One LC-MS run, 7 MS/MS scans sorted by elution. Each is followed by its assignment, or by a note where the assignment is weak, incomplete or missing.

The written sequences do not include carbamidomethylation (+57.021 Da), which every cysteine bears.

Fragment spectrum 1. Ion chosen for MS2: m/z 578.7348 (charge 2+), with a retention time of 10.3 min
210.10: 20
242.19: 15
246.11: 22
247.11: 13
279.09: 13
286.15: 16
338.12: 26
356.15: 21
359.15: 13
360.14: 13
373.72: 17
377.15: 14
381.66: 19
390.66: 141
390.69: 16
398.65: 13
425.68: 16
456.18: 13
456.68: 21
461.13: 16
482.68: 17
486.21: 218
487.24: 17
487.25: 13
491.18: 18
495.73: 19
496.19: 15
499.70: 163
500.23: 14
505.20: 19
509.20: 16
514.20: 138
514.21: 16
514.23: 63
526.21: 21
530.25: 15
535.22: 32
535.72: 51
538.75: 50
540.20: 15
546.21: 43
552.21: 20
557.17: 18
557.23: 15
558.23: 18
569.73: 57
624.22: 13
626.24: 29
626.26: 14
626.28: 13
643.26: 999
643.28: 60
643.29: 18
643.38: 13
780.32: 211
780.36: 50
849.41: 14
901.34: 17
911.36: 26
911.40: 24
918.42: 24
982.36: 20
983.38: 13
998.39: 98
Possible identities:
1. SASMHPY[+79.9663]QR 0.99
Organism: Homo sapiens; Observed mass: 1155.455 Da; Residues the ladder does not order: Y7-Q8
Fragment assignments: y3 = 546.21, y4 = 643.26, y5 = 780.32, y5++ = 390.66, y6 = 911.36, y6++ = 456.18, y7 = 998.39, y7++ = 499.70, y8++ = 535.22, b3 = 246.11, b4 = 377.15, b5 = 514.20, b8 = 982.36, y2-NH3 = 286.15, y4-NH3 = 626.24, y7-NH3++ = 491.18, y8-H2O++ = 526.21, b5-H2O = 496.19, b8-H2O++ = 482.68, a5 = 486.21, precursor-H2O++ = 569.73

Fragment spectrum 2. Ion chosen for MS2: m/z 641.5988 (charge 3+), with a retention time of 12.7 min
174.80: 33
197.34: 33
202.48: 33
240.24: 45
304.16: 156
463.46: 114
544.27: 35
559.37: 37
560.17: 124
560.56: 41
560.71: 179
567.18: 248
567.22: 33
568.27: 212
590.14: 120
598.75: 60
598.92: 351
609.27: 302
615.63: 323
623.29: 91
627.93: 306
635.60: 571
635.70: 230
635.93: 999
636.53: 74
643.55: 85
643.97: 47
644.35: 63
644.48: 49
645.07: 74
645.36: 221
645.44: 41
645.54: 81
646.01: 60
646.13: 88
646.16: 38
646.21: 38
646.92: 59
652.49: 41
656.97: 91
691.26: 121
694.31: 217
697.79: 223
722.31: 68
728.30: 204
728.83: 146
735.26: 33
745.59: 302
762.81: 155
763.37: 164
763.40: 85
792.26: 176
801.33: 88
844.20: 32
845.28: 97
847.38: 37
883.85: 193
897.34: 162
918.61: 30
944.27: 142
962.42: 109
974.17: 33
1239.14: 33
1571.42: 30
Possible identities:
1. ERDQGGFGDRNEY[+79.9663]GSR 0.40
2. ERDQGGFGDRNEYGS[+79.9663]R 0.20
These differ only in where the modification sits.
Observed mass: 1921.775 Da
Fragment assignments under the best match: y9++ = 567.22, y12++ = 697.79, b8 = 847.38, precursor-H2O+++ = 635.60, precursor-NH3+++ = 635.93

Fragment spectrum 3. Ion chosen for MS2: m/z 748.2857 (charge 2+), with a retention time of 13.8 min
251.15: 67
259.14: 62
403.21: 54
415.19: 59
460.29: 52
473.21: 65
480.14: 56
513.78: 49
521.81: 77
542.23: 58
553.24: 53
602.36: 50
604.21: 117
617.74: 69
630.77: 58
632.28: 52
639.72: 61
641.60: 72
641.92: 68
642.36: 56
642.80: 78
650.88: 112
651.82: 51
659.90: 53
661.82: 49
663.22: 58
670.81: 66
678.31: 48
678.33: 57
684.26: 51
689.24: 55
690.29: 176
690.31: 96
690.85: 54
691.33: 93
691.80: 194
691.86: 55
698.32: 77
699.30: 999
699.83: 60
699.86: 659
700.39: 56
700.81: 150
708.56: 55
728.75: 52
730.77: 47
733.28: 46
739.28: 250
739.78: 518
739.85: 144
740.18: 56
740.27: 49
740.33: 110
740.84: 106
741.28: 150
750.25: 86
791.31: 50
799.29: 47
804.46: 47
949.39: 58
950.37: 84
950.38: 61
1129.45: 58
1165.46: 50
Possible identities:
1. HLS[+79.9663]EGTNSY[+79.9663]ATR 0.80
2. HLS[+79.9663]EGTNS[+79.9663]YATR 0.05
These differ only in where the modification sits.
Organism: Homo sapiens; Observed mass: 1494.557 Da
Fragment assignments under the best match: y6 = 791.31, y8 = 949.39, b2 = 251.15, b5 = 604.21, y2-NH3 = 259.14, y11-H3PO4++ = 630.77, precursor-H3PO4++ = 699.30, precursor-H2O++ = 739.28, precursor-NH3++ = 739.78, y8 M+1 = 950.38

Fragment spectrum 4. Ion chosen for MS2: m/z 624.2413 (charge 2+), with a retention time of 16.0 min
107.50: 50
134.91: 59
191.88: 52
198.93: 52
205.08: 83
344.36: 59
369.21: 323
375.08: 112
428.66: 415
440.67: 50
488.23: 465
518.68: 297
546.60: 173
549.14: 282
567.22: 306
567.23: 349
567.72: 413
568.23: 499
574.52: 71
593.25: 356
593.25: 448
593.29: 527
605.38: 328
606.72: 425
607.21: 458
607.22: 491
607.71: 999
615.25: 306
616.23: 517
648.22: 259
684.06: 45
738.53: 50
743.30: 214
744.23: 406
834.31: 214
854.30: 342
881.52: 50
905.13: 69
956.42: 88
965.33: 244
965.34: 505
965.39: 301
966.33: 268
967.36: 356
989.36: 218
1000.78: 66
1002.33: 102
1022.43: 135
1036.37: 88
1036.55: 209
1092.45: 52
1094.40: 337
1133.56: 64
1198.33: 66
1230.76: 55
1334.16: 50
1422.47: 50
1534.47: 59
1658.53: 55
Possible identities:
1. NPAMY[+79.9663]SEEAR 0.90
Organism: Homo sapiens; Observed mass: 1246.468 Da; Residues the ladder does not order: Y5-S6, A9-R10
Fragment assignments: y6 = 834.31, y7 = 965.34, y8 = 1036.37, y9++ = 567.22, b6 = 744.23, b8 = 1002.33, y9++ M+1 = 567.72

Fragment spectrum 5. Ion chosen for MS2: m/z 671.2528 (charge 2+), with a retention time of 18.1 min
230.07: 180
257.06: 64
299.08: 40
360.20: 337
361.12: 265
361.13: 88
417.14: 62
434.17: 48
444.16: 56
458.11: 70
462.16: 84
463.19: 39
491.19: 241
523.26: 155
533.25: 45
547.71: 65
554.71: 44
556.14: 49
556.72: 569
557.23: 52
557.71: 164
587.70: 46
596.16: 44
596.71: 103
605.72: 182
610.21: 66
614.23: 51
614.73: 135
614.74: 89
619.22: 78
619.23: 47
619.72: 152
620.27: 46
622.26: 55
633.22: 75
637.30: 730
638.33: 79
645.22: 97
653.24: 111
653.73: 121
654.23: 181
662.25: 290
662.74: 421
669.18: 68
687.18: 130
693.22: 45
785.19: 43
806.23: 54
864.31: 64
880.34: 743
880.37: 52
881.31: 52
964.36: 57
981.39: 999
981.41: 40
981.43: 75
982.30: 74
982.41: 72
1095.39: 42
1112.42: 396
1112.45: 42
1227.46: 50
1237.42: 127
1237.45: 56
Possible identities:
1. NDMTY[+79.9663]NYANR 0.99
Organism: Homo sapiens; Observed mass: 1340.491 Da; Residues the ladder does not order: A8-R10
Fragment assignments: y3 = 360.20, y4 = 523.26, y5 = 637.30, y6 = 880.34, y7 = 981.39, y7++ = 491.19, y8 = 1112.42, y8++ = 556.72, y9 = 1227.46, y9++ = 614.23, b2 = 230.07, b3 = 361.12, b4 = 462.16, b7 = 982.30, y5-NH3 = 620.27, y7-NH3 = 964.36, y8-NH3 = 1095.39, y8-H2O++ = 547.71, y9-NH3++ = 605.72, b4-H2O = 444.16, b5-H2O = 687.18, precursor-H3PO4++ = 622.26, precursor-H2O++ = 662.25, precursor-NH3++ = 662.74

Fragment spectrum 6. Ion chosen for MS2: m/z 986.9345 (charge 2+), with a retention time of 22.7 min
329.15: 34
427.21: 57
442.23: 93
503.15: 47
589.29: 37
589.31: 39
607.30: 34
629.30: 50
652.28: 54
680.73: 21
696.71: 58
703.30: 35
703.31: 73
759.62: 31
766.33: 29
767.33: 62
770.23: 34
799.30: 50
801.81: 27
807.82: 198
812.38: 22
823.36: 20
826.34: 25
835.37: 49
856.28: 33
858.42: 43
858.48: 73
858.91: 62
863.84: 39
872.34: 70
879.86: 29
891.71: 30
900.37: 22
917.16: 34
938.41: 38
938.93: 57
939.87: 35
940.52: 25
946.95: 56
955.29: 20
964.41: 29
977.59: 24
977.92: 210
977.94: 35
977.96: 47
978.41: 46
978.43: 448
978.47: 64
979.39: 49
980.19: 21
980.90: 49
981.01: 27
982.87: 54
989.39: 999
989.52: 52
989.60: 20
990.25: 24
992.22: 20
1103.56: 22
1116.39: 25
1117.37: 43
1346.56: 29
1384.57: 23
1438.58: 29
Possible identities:
1. EQAIGEY[+79.9663]EDLRAENQK 0.90
Organism: Homo sapiens; Observed mass: 1971.854 Da; Residues the ladder does not order: E1-A3, G5-D9, L10-R11, A12-K16
Fragment assignments: y5 = 589.29, y7 = 858.48, y12++ = 766.33, b3 = 329.15, b4 = 442.23, b11 = 1384.57, b12-NH3 = 1438.58, precursor-H2O++ = 977.94, precursor-NH3++ = 978.43

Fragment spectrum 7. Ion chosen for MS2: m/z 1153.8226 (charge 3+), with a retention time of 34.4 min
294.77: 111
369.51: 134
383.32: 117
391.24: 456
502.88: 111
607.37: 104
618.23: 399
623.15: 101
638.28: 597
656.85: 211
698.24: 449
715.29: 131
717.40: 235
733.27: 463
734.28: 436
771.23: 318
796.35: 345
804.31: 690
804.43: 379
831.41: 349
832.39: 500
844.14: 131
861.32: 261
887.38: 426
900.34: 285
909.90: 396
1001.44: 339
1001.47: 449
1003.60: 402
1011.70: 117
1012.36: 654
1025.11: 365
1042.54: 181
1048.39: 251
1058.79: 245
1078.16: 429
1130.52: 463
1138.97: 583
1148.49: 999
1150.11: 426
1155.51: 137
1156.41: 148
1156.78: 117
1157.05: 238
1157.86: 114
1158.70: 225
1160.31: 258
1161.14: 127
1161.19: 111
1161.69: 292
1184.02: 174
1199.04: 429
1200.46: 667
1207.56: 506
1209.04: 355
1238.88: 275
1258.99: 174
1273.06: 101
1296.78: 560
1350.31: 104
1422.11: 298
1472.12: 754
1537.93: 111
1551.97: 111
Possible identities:
1. DGDTQTDAGGEPDSLGQQPTDT[+79.9663]PYEWDLDKK 0.25
2. DGDTQTDAGGEPDSLGQQPTDTPY[+79.9663]EWDLDKK 0.20
3. DGDTQTDAGGEPDSLGQQPT[+79.9663]DTPYEWDLDKK 0.05
These differ only in where the modification sits.
Observed mass: 3458.446 Da
Fragment assignments under the best match: y6 = 804.43, y26++ = 1472.12, b6 = 618.23, b7 = 733.27, b8 = 804.31, b9 = 861.32, b10-H2O = 900.34

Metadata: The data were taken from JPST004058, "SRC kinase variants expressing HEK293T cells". Organism(s): Homo sapiens. Experimental condition: strain: HEK293T; material: cell lysate; extract: TiO2 phosphopeptide enrichment. The proteins underwent trypsin digestion.